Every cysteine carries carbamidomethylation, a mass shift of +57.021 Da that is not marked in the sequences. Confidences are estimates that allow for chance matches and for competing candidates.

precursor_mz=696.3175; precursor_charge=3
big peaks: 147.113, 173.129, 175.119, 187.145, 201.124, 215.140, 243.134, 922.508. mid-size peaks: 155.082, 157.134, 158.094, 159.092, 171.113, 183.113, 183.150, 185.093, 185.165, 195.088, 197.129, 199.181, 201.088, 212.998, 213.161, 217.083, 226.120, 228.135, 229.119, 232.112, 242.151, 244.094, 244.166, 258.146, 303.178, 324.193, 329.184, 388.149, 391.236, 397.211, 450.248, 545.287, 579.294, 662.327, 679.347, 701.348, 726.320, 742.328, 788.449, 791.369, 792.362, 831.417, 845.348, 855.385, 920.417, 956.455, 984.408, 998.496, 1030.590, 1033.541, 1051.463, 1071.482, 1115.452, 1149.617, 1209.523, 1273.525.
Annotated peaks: 158.094 is y1-NH3 | 175.119 is y1 | 187.145 is a2 | 197.129 is b2-H2O | 215.140 is b2 | 303.178 is y2 | 329.184 is b3 | 388.149 is int. NASD | 450.248 is y3 | 579.294 is y4 | 662.327 is y5-CH4SO | 701.348 is b7 | 726.320 is y5 | 791.369 is y6-CH4SO | 920.417 is y7-CH4SO | 984.408 is y7 | 1115.452 is y8 | 1209.523 is y10-CH4SO | 1273.525 is y10
Possible peptides:
- TLNASDVLSAMEEM(ox)EFQR: 99%
PTMs: oxidation on M14
Molecular formula: C86H139N23O33S2
Calculated mass: 2085.9347 Da
Mass error: -1.9 ppm
Share of listed intensity explained: 34%
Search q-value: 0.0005
Protein: DNA polymerase epsilon subunit 3 (POLE3, Q9NRF9)
Protein positions: 63-80
Observed mass: 2085.931 Da
Stretches of unproven order: T1-L2, A4-V7, S9-A10

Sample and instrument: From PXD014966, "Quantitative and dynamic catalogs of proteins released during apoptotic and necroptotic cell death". The sample analysed here came from Homo sapiens. Recorded for this sample: time: 1 h; method: label-free. Proteins were digested with trypsin. Fragmentation was done with HCD.